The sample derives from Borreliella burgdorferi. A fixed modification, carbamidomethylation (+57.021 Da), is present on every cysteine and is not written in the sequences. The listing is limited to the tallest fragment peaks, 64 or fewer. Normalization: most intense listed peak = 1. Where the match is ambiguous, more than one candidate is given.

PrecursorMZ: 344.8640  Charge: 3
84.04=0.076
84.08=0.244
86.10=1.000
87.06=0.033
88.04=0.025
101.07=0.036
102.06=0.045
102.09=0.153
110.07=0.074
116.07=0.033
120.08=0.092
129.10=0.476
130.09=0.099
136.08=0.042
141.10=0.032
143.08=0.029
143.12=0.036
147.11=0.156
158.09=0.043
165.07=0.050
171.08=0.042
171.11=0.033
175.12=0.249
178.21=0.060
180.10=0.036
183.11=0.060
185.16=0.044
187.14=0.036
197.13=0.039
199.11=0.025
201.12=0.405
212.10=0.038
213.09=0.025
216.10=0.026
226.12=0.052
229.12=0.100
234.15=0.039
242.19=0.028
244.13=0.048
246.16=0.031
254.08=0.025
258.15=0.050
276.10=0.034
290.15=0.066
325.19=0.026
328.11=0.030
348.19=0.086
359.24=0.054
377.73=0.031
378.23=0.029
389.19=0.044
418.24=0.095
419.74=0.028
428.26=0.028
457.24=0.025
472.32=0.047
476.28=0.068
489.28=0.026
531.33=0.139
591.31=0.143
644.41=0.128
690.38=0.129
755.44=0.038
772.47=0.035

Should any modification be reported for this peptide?
Yes: oxidation on M2.

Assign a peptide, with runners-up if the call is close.
IM(+15.99)QILKDR
Confidence: 90%

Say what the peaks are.
84.04 immonium Q-NH3 | 84.08 immonium K-NH3 | 86.10 immonium L/I | 88.04 immonium D | 101.07 immonium Q | 158.09 y(1)-NH3 | 175.12 y(1) | 197.13 b(2)-CH4SO | 290.15 y(2) | 325.19 b(3)-CH4SO | 377.73 y(6)-H2O++ | 378.23 y(6)-NH3++ | 389.19 b(3) | 418.24 y(3) | 531.33 y(4) | 644.41 y(5) | 755.44 y(6)-NH3 | 772.47 y(6)

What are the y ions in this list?
y1, y2, y3, y4, y5 and y6.

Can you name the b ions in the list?
b3.

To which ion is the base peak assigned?
m/z 86.10: immonium L/I, the immonium ion of leucine or isoleucine.

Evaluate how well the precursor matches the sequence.
The m/z should be 344.8672 in theory, so the error is -9.3 ppm.